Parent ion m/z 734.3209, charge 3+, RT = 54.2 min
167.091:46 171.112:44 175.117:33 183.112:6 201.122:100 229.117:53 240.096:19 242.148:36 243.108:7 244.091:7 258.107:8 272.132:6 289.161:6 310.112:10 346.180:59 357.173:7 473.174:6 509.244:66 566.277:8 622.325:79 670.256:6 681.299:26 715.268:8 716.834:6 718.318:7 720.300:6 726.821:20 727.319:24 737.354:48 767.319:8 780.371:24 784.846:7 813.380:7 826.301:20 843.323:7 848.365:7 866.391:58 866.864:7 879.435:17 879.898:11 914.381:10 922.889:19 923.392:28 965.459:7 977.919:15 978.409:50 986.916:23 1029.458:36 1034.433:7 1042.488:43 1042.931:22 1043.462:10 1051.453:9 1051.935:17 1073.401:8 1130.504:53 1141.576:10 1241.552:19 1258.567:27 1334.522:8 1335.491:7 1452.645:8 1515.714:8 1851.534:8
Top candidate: VEQNYDH[+57.0215]QTYEDLYGNR
How sure: highly likely
Modified residues: carbamidomethylation on H7
Molecular formula: C94H133N27O35
Calculated monoisotopic mass: 2199.9457 Da
Mass error: -2.2 ppm
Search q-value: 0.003
Observed mass: 2199.941 Da
Residues whose order the peaks leave open: N4-D6
Peak annotations:
y1 175.117
a2 201.122
b2 229.117
int EQ-H2O 240.096
int QN 243.108
int EQ 258.107
y2-NH3 272.132
y2 289.161
int DH[+57.0215] 310.112
y3 346.180
b3 357.173
int YDH[+57.0215] 473.174
y4 509.244
y5 622.325
y11-NH3(2+) 718.318
y11(2+) 726.821
y11(2+)+i 727.319
y6 737.354
y7 866.391
y14-NH3(2+) 914.381
y14(2+) 922.889
y14(2+)+i 923.392
y15-H2O(2+) 977.919
y15-NH3(2+) 978.409
y15(2+) 986.916
y8 1029.458
y16-NH3(2+) 1042.931
y16(2+) 1051.453
y9 1130.504
y10-NH3 1241.552
y10 1258.567
y11 1452.645

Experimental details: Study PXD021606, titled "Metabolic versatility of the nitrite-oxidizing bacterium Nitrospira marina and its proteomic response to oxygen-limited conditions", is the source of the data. Sample: Nitrospira marina Nb-295. Sample conditions: strain: Nb-295; material: cells. The protease used was trypsin. Analysis was carried out on Q Exactive.